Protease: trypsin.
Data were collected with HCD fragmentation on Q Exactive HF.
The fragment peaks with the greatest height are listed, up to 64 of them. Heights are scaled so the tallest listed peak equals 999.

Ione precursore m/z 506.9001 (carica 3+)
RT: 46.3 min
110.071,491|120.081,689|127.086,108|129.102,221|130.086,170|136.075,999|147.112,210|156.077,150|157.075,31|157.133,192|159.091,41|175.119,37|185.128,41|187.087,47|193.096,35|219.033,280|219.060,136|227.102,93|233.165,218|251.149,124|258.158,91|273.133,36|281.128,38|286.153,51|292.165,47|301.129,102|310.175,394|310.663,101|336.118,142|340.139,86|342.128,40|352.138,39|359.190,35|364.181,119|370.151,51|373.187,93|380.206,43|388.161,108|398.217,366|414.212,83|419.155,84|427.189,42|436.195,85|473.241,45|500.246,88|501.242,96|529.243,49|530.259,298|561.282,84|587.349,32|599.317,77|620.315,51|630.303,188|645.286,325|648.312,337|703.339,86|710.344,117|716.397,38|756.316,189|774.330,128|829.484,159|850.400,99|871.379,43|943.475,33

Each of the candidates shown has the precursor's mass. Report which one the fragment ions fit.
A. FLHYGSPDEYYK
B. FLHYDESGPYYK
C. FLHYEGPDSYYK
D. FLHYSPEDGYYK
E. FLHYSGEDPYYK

D, peptide FLHYSPEDGYYK.

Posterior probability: 99%
Fragment matches: 110.071: immonium H, 120.081: immonium F, 129.102: y1-H2O, 130.086: y1-NH3, 136.075: immonium Y, 147.112: y1, 227.102: internal PE, 233.165: a2, 251.149: internal LH, 273.133: internal HY-CO, 292.165: y2-H2O, 301.129: internal HY, 310.175: y2, 336.118: internal DGY, 342.128: internal PED, 364.181: b6-H2O++, 370.151: internal HYS-H2O, 373.187: b6++, 380.206: b3-H2O, 388.161: internal HYS, 398.217: b3, 414.212: internal LHY, 427.189: y7-H2O++, 436.195: y7++, 473.241: y3, 501.242: internal LHYS, 530.259: y4, 561.282: b4, 620.315: a5, 630.303: b5-H2O, 645.286: y5, 648.312: b5, 756.316: y6-H2O, 774.330: y6, 871.379: y7